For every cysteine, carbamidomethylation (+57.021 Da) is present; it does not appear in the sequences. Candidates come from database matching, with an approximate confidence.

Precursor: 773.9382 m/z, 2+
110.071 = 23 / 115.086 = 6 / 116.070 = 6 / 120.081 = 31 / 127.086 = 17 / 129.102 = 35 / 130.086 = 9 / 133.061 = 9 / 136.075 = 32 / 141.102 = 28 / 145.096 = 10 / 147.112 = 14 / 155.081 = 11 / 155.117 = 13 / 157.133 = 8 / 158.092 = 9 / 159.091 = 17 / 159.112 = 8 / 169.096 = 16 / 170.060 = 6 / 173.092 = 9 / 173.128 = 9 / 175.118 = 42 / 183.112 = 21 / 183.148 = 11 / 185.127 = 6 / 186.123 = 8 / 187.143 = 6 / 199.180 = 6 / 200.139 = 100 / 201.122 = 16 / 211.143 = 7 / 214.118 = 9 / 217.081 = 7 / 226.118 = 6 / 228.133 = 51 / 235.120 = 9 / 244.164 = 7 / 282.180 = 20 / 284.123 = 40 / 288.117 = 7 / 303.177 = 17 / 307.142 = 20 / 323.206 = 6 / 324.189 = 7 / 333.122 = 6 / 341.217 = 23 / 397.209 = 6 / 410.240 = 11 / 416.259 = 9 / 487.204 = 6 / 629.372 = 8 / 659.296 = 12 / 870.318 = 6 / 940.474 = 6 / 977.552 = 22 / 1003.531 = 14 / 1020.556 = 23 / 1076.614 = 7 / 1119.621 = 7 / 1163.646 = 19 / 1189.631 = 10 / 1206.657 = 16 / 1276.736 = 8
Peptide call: NLLSVGYK[+43.0058]NVIGAR [likely, 80%]
Labelled peaks: 200.139 (a2); 228.133 (b2); 175.118 (y1); 136.075 (Imm-Y); 341.217 (b3); 1020.556 (y9); 303.177 (y3); 1206.657 (y11); 1003.531 (y9-NH3); 410.240 (b4-H2O); 1189.631 (y11-NH3); 416.259 (y4); 158.092 (y1-NH3); 629.372 (y6); 324.189 (b3-NH3); 1119.621 (y10); 323.206 (b3-H2O)

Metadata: The protease used was trypsin. Spectra were acquired by HCD fragmentation.